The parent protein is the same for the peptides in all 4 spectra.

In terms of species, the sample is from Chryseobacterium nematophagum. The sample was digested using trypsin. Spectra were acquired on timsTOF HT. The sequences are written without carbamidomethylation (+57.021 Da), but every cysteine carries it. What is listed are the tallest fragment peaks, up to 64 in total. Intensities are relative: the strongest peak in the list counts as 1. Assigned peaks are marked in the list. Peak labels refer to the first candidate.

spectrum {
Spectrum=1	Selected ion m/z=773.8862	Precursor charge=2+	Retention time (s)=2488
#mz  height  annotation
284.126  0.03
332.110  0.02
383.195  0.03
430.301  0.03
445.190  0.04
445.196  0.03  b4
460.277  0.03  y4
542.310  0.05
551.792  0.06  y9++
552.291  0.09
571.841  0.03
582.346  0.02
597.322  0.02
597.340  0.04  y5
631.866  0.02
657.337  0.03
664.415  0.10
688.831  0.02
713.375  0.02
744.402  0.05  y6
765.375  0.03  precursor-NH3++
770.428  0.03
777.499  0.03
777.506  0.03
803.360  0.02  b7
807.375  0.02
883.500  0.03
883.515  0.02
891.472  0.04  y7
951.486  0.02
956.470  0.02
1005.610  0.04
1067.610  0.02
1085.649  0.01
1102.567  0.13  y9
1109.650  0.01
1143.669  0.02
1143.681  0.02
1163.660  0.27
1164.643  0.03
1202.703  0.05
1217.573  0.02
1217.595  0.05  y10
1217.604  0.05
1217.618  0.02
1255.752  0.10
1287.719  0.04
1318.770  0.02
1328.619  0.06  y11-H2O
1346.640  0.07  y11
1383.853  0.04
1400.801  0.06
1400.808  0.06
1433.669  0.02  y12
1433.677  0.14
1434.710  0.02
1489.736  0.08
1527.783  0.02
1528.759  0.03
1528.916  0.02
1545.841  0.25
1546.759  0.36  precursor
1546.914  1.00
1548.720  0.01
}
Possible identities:
- ISEDPNFFHELAK | 0.99

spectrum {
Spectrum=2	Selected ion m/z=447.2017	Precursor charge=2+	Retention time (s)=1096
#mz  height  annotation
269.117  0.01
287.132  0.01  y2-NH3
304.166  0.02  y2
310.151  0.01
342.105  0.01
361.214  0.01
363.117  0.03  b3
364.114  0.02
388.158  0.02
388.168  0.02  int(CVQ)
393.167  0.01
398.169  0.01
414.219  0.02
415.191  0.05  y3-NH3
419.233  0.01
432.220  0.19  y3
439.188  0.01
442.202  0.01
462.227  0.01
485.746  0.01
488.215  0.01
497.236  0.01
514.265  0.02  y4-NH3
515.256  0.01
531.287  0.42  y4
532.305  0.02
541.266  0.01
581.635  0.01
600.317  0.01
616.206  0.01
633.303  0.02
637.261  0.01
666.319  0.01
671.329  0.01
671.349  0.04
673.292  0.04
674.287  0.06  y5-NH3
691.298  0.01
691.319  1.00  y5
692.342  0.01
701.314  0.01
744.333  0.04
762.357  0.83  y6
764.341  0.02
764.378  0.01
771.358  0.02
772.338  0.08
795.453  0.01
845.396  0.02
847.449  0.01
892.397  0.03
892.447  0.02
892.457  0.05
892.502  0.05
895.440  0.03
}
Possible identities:
- MACVQER | 0.99

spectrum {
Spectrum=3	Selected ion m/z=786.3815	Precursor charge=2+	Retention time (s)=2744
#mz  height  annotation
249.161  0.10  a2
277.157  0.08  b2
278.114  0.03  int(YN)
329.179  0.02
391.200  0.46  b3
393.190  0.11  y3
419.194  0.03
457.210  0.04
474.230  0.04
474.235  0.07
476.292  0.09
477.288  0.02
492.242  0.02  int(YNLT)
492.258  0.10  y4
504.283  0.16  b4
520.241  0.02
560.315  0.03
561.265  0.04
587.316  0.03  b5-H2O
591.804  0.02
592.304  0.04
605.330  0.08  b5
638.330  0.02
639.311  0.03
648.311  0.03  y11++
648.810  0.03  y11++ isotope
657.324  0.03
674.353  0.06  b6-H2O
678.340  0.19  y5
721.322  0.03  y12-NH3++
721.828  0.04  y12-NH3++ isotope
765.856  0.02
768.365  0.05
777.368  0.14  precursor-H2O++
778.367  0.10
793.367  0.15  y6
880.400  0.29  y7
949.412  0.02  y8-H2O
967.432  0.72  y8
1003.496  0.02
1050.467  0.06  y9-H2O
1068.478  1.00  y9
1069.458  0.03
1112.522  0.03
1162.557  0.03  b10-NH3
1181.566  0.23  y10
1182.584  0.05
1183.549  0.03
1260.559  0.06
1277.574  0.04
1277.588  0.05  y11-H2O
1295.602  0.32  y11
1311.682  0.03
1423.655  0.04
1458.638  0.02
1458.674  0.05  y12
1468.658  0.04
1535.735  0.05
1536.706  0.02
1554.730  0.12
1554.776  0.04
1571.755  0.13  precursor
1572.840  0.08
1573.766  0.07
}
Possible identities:
- IYNLTSSDWVMSR | 0.99

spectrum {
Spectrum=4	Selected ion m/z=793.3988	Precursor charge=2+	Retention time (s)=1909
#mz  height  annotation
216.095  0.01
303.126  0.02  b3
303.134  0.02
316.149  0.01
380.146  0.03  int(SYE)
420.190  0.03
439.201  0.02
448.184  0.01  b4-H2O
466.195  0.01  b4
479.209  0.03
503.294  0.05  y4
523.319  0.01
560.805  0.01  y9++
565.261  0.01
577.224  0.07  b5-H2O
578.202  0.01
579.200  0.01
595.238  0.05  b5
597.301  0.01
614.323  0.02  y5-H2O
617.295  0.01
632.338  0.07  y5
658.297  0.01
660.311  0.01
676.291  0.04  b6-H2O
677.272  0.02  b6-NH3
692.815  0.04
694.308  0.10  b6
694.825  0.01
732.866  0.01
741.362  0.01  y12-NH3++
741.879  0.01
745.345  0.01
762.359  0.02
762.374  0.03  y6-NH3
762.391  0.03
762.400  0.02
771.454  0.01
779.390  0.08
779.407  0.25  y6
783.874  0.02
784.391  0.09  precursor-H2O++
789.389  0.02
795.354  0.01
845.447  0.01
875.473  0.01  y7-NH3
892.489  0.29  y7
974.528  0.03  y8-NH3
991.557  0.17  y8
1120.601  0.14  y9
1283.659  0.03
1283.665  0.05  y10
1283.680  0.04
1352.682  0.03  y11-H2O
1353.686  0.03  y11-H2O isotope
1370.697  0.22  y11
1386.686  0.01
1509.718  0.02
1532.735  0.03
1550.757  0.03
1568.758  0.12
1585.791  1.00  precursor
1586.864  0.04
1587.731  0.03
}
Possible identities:
- SQSYEVIFENNKK | 0.99

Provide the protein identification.
Carbonic anhydrase (D1631_01990, A0A3M7LFR2).

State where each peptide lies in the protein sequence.
SQSYEVIFENNKK (2-14), ISEDPNFFHELAK (20-32), MACVQER (163-169), IYNLTSSDWVMSR (207-219).

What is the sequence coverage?
Covered: 46 of 222 residues = 21%.